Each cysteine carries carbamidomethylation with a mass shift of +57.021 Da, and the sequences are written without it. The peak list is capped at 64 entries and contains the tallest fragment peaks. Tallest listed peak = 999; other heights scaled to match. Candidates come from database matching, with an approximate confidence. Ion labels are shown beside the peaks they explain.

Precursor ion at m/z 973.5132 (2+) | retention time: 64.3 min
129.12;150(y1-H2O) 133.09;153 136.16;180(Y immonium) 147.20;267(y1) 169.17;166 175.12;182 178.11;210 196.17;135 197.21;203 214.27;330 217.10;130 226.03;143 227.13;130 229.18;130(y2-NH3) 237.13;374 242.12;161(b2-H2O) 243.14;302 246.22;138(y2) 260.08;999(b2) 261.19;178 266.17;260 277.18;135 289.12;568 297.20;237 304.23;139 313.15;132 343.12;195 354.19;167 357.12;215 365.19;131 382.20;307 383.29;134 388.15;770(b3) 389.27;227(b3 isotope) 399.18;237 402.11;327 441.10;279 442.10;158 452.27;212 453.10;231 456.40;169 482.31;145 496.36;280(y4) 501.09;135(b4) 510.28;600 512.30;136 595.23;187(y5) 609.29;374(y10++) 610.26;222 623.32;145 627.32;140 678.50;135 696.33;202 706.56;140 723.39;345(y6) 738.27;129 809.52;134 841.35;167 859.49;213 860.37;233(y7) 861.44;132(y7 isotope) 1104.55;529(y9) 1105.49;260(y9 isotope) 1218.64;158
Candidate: VCQILDIPFHQVSYVK (confidence 99%)
Mods: only the fixed ones
Theoretical neutral mass: 1945.0132 Da
Backbone bonds with an ion: 11 of 15
Protein: Mitochondrial tRNA-specific 2-thiouridylase 1 (TRMU, O75648)
Location: 60-75
Protein's organism: Homo sapiens

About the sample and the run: The sample under study is from Homo sapiens. Conditions of this sample: run type: fraction series; strain: HCCLM3; material: cultured cells; health: hepatocellular carcinoma; medium: DMEM with 10% fetal bovine serum; extract: whole-cell lysate tryptic peptides, high-pH reversed-phase fractionated; fraction: 1. Digestion enzyme: trypsin. These are HCD spectra acquired on Q Exactive HF. Low-resolution MS/MS; allow 0.5 m/z on fragment masses.